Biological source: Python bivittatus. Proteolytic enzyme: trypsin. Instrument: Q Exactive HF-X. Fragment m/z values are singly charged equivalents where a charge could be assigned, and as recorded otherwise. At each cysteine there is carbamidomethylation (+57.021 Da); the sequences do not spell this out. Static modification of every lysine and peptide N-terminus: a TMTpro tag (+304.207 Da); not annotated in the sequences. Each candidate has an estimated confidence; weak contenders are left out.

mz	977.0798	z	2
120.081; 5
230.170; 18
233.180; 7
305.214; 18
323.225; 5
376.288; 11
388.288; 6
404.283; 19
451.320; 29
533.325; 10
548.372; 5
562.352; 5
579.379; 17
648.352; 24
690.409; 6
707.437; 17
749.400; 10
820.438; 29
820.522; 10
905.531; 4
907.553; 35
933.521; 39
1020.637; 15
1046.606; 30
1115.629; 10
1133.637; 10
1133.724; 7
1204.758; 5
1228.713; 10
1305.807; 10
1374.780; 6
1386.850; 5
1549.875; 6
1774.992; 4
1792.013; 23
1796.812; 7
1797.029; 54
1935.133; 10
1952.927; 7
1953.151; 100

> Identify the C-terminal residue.
Lysine, K.

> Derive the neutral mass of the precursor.
1952.145 Da, calculated as (m/z − 1.00728) × 2.

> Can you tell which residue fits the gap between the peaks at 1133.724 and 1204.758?
That is a gap of 71.034, so it matches alanine (A) (residue mass 71.037).

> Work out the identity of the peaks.
tag ion	305.21
a1	376.29
b1	404.28
y1	451.32
b2	533.33
y2-NH3	562.35
y2	579.38
b3	648.35
y3-NH3	690.41
y3	707.44
b4	749.40
b5	820.44
y4	820.52
a6	905.53
y5	907.55
b6	933.52
y6	1020.64
b7	1046.61
b8-H2O	1115.63
b8	1133.64
y7	1133.72
y8	1204.76
b9-H2O	1228.71
y9	1305.81
b10	1374.78
y11	1549.88
precursor	1953.15

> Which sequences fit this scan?
VEDTALISLQQK
Estimated probability: 0.99
Alternative assignments: nothing close